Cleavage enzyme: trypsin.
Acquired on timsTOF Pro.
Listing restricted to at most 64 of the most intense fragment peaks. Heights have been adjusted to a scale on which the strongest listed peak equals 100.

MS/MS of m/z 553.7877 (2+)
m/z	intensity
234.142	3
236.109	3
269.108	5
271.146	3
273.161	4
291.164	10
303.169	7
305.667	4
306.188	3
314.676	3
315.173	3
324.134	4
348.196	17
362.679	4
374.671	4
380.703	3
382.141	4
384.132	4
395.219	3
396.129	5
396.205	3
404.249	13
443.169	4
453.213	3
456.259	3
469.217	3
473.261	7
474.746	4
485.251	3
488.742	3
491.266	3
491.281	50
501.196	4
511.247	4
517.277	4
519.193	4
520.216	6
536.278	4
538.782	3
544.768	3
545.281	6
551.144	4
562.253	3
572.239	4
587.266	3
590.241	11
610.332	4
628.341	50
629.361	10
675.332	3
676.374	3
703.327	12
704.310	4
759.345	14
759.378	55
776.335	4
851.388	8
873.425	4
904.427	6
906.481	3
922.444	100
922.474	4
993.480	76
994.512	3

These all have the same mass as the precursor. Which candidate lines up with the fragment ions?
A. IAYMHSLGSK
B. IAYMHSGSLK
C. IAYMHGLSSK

(A)

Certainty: 0.99
Annotated peaks:
y2+ 234.142
internal MH 269.108
y3-H2O+ 273.161
y3+ 291.164
y6-H2O++ 305.667
y6++ 314.676
b3+ 348.196
y4+ 404.249
y8-NH3++ 453.213
y5+ 491.281
parent-NH3++ 545.281
y6-H2O+ 610.332
y6+ 628.341
b6+ 703.327
y7+ 759.378
b8+ 873.425
y8-H2O+ 904.427
y8+ 922.444
y9+ 993.480